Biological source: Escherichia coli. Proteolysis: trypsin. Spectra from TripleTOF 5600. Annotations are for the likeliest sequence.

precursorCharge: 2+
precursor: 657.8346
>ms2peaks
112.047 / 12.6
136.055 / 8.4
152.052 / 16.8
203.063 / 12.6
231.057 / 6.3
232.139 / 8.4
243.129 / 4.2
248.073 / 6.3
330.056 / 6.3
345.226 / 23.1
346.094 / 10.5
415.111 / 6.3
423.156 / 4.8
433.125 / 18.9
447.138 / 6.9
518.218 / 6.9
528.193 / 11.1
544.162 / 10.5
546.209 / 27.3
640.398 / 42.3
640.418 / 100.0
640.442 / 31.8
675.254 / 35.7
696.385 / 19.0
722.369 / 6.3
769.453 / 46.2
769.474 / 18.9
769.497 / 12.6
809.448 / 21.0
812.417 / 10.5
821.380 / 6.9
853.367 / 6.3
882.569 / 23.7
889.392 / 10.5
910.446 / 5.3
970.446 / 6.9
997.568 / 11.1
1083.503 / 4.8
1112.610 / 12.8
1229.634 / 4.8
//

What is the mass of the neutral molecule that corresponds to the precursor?
1313.655 Da, calculated as (m/z − 1.00728) × 2.

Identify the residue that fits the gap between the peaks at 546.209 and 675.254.
Gap 129.045: glutamate (E), residue mass 129.043.

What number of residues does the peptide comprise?
12 amino acid residues.

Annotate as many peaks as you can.
232.139 -> y2, 345.226 -> y3, 640.418 -> y6, 769.453 -> y7, 997.568 -> y9, 1112.610 -> y10, 203.063 -> b2, 433.125 -> b4, 546.209 -> b5, 675.254 -> b6, 970.446 -> b9, 1083.503 -> b10, 415.111 -> b4-H2O, 528.193 -> b5-H2O, 853.367 -> b8-H2O

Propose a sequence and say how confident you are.
SDDDLEPVVIGR
Confidence: secure

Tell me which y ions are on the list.
y2, y3, y6, y7, y9 and y10.

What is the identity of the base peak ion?
Identity of m/z 640.418: y6 - the last 6 residues (PVVIGR), charge 1+.

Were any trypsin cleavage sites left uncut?
No.

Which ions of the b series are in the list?
b2, b4, b5, b6, b9 and b10.